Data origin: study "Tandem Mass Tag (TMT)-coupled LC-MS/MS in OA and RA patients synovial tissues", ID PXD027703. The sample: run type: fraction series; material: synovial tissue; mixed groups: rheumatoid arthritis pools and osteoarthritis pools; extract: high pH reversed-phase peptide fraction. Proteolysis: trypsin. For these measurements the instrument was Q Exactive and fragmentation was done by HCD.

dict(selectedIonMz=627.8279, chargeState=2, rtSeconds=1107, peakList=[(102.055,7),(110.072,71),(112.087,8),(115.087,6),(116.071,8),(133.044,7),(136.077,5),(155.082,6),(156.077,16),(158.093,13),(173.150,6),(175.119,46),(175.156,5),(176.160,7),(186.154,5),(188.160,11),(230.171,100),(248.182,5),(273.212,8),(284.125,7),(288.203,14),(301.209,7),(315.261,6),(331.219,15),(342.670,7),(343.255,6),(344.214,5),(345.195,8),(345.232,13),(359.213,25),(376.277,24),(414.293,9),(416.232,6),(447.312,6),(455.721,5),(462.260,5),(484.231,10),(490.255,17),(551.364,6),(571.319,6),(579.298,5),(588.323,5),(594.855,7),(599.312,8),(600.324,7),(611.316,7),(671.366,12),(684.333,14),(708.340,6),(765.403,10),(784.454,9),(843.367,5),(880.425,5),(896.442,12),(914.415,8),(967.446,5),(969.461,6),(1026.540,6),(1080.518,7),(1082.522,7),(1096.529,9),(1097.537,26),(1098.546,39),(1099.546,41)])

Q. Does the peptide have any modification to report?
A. The answer is yes: a TMT 6/10/11-plex tag on the N-terminus.

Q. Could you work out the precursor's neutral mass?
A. 1253.641 Da, where the mass equals 2 times (m/z − 1.00728).

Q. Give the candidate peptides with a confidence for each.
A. [+229.1629]-EMHGPEGLR, secure, 98%

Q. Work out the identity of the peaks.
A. y1+ at 175.119, y2+ at 288.203, y5+ at 571.319, y7+ at 765.403, y8+ at 896.442, b1+ at 359.213, b2+ at 490.255, b4+ at 684.333, b4++ at 342.670, b6++ at 455.721, b7+ at 967.446, b7++ at 484.231, y1-NH3+ at 158.093, y6-NH3+ at 611.316, a1+ at 331.219, a2+ at 462.260, a3+ at 599.312, internal GPE at 284.125, Imm-E at 102.055, Imm-H at 110.072, Imm-R-NH3 at 112.087, tag ion at 230.171

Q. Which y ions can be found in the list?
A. y1, y2, y5, y7 and y8.

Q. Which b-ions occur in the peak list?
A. b1, b2, b4, b6 and b7.